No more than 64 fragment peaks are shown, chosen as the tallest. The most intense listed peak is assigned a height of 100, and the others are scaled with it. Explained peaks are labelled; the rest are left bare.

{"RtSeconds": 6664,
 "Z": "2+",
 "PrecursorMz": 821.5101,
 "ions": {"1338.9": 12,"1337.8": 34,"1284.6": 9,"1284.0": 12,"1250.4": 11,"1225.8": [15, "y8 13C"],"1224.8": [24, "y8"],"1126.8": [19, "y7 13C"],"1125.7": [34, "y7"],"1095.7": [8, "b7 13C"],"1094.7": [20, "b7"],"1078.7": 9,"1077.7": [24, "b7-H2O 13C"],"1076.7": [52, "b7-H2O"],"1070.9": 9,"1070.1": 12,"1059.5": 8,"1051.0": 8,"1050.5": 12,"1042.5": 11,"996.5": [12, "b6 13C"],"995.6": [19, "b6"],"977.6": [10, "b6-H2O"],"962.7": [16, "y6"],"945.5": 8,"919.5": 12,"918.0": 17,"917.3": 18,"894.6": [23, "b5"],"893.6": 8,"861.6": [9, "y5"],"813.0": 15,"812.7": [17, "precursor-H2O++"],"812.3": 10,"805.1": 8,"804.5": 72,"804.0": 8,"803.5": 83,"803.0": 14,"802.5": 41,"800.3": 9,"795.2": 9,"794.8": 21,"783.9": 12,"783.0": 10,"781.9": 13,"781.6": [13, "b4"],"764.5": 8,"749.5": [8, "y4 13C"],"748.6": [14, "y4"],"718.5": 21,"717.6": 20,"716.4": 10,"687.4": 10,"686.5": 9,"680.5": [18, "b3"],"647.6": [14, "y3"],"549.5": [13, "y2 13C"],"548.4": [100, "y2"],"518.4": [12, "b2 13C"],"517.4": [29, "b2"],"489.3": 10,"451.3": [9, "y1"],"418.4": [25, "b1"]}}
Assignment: [+304.2054]-LVYTLTVPK[+304.2054]
Probability correct: 90%
Other possibilities: none in contention
Modified residues: an iTRAQ 8-plex tag on the N-terminus and an iTRAQ 8-plex tag on K9; Precursor mass error: -16.4 ppm; Matched intensity: 47%; Bonds covered: 8 of 8; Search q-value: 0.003; Species: Mus musculus; Stretches of unproven order: none

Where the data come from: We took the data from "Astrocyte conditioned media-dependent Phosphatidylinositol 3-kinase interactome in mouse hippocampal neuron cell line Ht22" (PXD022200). Organism: Mus musculus. The study asks which proteins bind neuronal PI3K in response to astrocyte-secreted signals. Sample details: strain: Ht22; material: cells; extract: PI3K p85 immunoprecipitate; mixed channels: astrocyte conditioned media x3, cell-free media x3, blocking-peptide negative control. Digestion was done with trypsin. The peptide ions were fragmented by CID; the mass spectrometer was Orbitrap Fusion. Expect fragment mass errors of up to 0.5 m/z.